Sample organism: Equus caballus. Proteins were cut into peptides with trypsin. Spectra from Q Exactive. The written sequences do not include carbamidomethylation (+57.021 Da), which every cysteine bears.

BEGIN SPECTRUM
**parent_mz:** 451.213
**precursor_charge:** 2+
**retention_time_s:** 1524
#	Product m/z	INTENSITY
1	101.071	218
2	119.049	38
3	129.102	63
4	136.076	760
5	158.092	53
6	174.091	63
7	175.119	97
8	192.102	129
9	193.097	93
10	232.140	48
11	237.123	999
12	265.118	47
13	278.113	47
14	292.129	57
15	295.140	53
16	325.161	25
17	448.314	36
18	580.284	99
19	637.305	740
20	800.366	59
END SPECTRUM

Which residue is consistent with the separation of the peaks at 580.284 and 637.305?
The gap is 57.021, which matches glycine (G), residue mass 57.021.

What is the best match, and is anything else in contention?
1. TYGGYQGR - 0.99

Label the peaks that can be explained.
237.123 a2+, 136.076 immonium Y, 637.305 y6+, 101.071 immonium Q, 580.284 y5+, 175.119 y1+, 800.366 y7+, 292.129 internal-YQ, 158.092 y1-NH3+, 232.140 y2+, 278.113 internal-YGG, 265.118 b2+

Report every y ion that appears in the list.
y1, y2, y5, y6 and y7.

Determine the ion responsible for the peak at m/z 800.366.
m/z 800.366 is due to y7+, that is, the last 7 residues (YGGYQGR), charge 1+.

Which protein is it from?
Hyaluronan and proteoglycan link protein 1 (HAPLN1, Q28381), residues 104 to 111.

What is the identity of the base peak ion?
You are looking at a2+ at m/z 237.123, which corresponds to the first 2 residues (TY), charge 1+, minus CO.